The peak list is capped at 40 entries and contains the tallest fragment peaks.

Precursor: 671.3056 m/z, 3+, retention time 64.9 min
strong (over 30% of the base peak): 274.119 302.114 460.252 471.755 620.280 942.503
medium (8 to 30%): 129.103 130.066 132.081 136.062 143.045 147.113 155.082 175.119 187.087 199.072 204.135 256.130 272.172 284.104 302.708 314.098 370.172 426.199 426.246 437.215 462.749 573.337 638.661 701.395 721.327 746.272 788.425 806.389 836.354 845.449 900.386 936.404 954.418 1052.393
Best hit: SPASTS(ph)SVN(deam)GTPGSQLSTPR (85%)
Share of listed intensity explained: 49%; Bonds covered: 9 of 19; Protein match: Serine/threonine-protein kinase DCLK1 (DCLK1, O15075); Position in protein: 307-326; Precursor neutral mass: 2010.895 Da; Residues the ladder does not order: S1-A3, S4-T11, S17-T18
Marked peaks: 175.119 y(1) +R; 272.172 y(2) +P; 460.252 y(4) +ST; 573.337 y(5) +L; 701.395 y(6) +Q; 788.425 y(7) +S; 845.449 y(8) +G; 942.503 y(9) +P; 471.755 y(9)^2+; 256.130 b(3) +SPA; 462.749 y(9)-18^2+; 954.418 y(19)-17^2+; 426.199 b(5)-18; 1052.393 b(11)-18; 155.082 internal PG; 370.172 internal PGSQ

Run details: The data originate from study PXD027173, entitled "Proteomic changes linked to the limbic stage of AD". Taxonomy: Homo sapiens. Recorded for this sample: material: brain tissue, hippocampal formation; clinical group: Alzheimer's disease (Braak stage III-IV); extract: Fe(III)-IMAC phosphopeptide enrichment. enzyme=trypsin. Acquisition: HCD on Q Exactive HF.